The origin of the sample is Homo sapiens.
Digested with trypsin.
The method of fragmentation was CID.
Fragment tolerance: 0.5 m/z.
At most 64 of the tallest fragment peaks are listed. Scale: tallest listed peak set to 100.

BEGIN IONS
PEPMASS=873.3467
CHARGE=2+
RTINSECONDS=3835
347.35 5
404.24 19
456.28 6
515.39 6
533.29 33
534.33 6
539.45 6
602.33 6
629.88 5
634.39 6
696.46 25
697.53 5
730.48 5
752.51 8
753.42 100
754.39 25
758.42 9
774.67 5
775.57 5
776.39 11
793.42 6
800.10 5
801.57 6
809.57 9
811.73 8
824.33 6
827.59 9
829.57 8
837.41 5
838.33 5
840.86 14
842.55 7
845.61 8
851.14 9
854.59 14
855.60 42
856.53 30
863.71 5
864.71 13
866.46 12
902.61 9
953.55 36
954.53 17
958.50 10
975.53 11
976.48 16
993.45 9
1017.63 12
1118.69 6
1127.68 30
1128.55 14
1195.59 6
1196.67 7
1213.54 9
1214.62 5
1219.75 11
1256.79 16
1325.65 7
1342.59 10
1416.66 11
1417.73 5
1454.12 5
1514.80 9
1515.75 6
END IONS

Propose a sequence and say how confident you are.
* AGNSC[+57.0215]EC[+71.0371]SLGYEGDGR | 90%

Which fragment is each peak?
347.35: y3 | 404.24: y4 | 515.39: y5-H2O | 533.29: y5 | 534.33: y5 isotope | 602.33: b6-NH3 | 696.46: y6 | 697.53: y6 isotope | 752.51: y13 2+ | 753.42: y7 | 754.39: y7 isotope | 776.39: b7-NH3 | 793.42: b7 | 809.57: y14 2+ | 864.71: precursor-H2O 2+ | 866.46: y8 | 953.55: y9 | 954.53: y9 isotope | 975.53: b9-H2O | 976.48: b9-NH3 | 993.45: b9 | 1127.68: y10 | 1128.55: y10 isotope | 1195.59: b11-H2O | 1196.67: b11-NH3 | 1213.54: b11 | 1214.62: b11 isotope | 1256.79: y11 | 1325.65: b12-NH3 | 1342.59: b12 | 1416.66: y12 | 1417.73: y12 isotope